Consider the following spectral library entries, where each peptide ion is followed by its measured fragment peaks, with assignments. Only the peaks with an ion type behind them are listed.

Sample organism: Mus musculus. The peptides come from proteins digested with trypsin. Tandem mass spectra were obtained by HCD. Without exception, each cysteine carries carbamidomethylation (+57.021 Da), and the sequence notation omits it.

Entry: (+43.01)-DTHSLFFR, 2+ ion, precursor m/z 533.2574
669.371 / 100 "y5"; 110.071 / 59 "immonium H"
403.718 / 21 "y6^2+"; 582.339 / 21 "y4"
175.119 / 19 "y1"; 806.429 / 16 "y6"
469.255 / 15 "y3"; 239.113 / 14 "TH internal"
394.714 / 13 "y6-H2O^2+"; 120.081 / 12 "immonium F"
305.161 / 9 "y2-NH3"; 322.186 / 6 "y2"
454.243 / 6 "y7^2+"; 651.361 / 6 "y5-H2O"
452.228 / 5 "y3-NH3"; 397.146 / 5 "b3"
369.152 / 5 "a3"; 159.040 / 5 "b1"
225.098 / 5 "HS internal"; 158.092 / 5 "y1-NH3"
211.118 / 4 "TH-CO internal"; 484.179 / 4 "b4"
445.237 / 3 "y7-H2O^2+"; 579.251 / 3 "b5-H2O"
348.192 / 3 "SLF internal"; 131.045 / 3 "a1"
221.103 / 3 "TH-H2O internal"; 201.123 / 2 "SL internal"
326.145 / 2 "THS internal"; 466.168 / 2 "b4-H2O"
788.420 / 2 "y6-H2O"; 524.749 / 2 "parent-NH3^2+"
308.135 / 2 "THS-H2O internal"; 112.087 / 1 "immonium R-NH3"
Reliability: good, 90%

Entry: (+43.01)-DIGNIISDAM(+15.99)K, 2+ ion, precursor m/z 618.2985
680.328 / 100 "y6"; 285.155 / 89 "IGN internal"
616.330 / 88 "y6-CH4SO"; 567.243 / 86 "y5"
272.124 / 80 "b2"; 201.123 / 57 "IS internal"
900.479 / 52 "y9-CH4SO"; 503.246 / 50 "y5-CH4SO"
329.146 / 43 "b3"; 964.475 / 39 "y9"
129.102 / 37 "y1-H2O"; 147.113 / 36 "y1"
365.186 / 33 "y3"; 443.188 / 30 "b4"
793.414 / 30 "y7"; 480.213 / 27 "y4"
301.186 / 25 "y3-CH4SO"; 729.415 / 25 "y7-CH4SO"
556.275 / 25 "b5"; 947.451 / 24 "y9-NH3"
294.148 / 24 "y2"; 172.072 / 22 "GN internal"
244.129 / 20 "a2"; 843.457 / 19 "y8-CH4SO"
907.454 / 19 "y8"; 130.086 / 17 "y1-NH3"
199.180 / 17 "II-CO internal"; 311.135 / 17 "b3-H2O"
171.113 / 11 "IG internal"; 416.214 / 10 "y4-CH4SO"
200.139 / 10 "NI-CO internal"; 131.045 / 9 "a1"
159.041 / 9 "b1"; 228.135 / 8 "NI internal"
426.162 / 8 "b4-NH3"; 227.175 / 8 "II internal"
230.150 / 7 "y2-CH4SO"; 398.239 / 7 "IGNI internal"
274.104 / 7 "SDA internal"
Reliability: good, 85%

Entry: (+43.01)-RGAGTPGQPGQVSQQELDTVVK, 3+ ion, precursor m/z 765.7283
768.375 / 100 "b8"; 283.140 / 65 "PGQ internal"
486.243 / 49 "b5"; 1146.601 / 41 "y10"
740.380 / 34 "a8"; 640.315 / 20 "b7"
751.350 / 19 "b8-NH3"; 1245.674 / 17 "y11"
1050.508 / 15 "b11"; 246.181 / 14 "y2"
382.209 / 14 "PGQV internal"; 147.113 / 13 "y1"
674.408 / 13 "y6"; 931.512 / 13 "y8"
101.072 / 12 "immonium Q"; 803.448 / 12 "y7"
129.102 / 11 "y1-H2O"; 1527.805 / 11 "y14"
446.299 / 10 "y4"; 561.325 / 10 "y5"
458.247 / 10 "a5"; 155.082 / 10 "PG internal"
922.452 / 9 "b10"; 1121.581 / 8 "a12"
130.087 / 6 "y1-NH3"; 1059.573 / 4 "y9"
755.895 / 4 "y14-NH3^2+"; 200.115 / 4 "b1"
468.232 / 3 "b5-H2O"; 914.486 / 3 "y8-NH3"
216.098 / 3 "SQ internal"; 345.249 / 3 "y3"
1043.547 / 3 "y9-NH3 isotope"; 1149.588 / 3 "b12"
1364.673 / 3 "b14"; 1042.542 / 3 "y9-NH3"
1129.574 / 3 "y10-NH3"; 228.134 / 3 "QV internal"
469.212 / 2 "b5-NH3"
Reliability: good, 85%